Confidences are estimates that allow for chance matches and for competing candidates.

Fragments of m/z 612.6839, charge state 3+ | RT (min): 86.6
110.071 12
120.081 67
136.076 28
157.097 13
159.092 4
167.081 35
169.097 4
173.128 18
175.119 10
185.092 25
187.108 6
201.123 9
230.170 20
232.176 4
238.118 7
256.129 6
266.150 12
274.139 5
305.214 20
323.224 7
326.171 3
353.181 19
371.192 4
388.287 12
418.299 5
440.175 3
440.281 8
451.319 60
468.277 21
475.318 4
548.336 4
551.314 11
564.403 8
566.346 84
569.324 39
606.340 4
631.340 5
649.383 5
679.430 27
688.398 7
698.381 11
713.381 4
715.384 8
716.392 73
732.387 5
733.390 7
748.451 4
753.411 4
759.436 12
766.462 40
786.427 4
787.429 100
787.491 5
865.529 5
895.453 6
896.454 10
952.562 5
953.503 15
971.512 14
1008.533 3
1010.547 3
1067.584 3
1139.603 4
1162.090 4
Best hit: [TMTpro]-YTFAPSVSLN[Deamidated]K[TMTpro]
Chance of being right: 99%
Modified residues: a TMTpro tag on the N-terminus, deamidation on N10 and a TMTpro tag on K11
Molecular formula: C73[13C]14H136N14[15N]4O24
Mass error: -1.5 ppm
Intensity explained: 79%
Bond coverage: 10 of 10
Protein: PDZ and LIM domain protein 7 (PDLIM7, Q9NR12)
Protein positions: 104-114
Taxon: Homo sapiens
Stretches of unproven order: none
Annotated peaks:
120.081 imm(F)
136.076 imm(Y)
157.097 internal-PS-CO
167.081 internal-PS-H2O
169.097 internal-AP
173.128 internal-SL-CO
185.092 internal-PS
187.108 internal-SV
201.123 internal-SL
238.118 internal-APS-H2O
256.129 internal-APS
274.139 internal-SVS
305.214 whole tag
371.192 internal-PSVS
440.281 a1
451.319 y1
468.277 b1
548.336 y2-H2O
551.314 b2-H2O
566.346 y2
569.324 b2
679.430 y3
688.398 a3
698.381 b3-H2O
716.392 b3
748.451 y4-H2O
759.436 a4
766.462 y4
787.429 b4
865.529 y5
952.562 y6
953.503 b6-H2O
971.512 b6
1139.603 b8-H2O

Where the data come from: Organism: Homo sapiens. Protein cleavage by trypsin. The peptide ions were fragmented by HCD; the mass spectrometer was Orbitrap Exploris 480.